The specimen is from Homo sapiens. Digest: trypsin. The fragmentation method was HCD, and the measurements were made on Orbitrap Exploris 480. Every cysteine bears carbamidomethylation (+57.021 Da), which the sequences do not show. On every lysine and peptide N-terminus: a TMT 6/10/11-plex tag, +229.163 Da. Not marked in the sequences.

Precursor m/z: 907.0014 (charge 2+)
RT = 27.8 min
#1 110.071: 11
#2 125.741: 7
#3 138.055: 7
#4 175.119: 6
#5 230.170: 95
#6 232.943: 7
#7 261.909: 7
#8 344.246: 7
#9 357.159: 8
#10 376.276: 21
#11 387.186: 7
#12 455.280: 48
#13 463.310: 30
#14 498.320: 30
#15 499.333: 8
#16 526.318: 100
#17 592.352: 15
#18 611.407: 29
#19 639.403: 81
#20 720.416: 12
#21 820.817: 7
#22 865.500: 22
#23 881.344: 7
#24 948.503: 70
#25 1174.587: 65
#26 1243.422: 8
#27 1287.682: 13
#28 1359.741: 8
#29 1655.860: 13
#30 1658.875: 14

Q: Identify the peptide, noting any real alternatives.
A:
* PQALPEPMQESK	high, 99%

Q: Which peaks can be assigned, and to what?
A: b3+ at 526.318; cleaved tag at 230.170; b4+ at 639.403; y6+ at 948.503; y8+ at 1174.587; b2+ at 455.280; a3+ at 498.320; y2+ at 463.310; a4+ at 611.407; b6+ at 865.500; y1+ at 376.276; y3+ at 592.352; y9+ at 1287.682; y4+ at 720.416; int. PMQ at 357.159

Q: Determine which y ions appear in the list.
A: y1, y2, y3, y4, y6, y8 and y9.

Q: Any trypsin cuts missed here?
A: None were missed.

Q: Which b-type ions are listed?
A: b2, b3, b4 and b6.

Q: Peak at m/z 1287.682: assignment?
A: The ion y9+ gives the peak at m/z 1287.682; it corresponds to the last 9 residues (LPEPMQESK), charge 1+.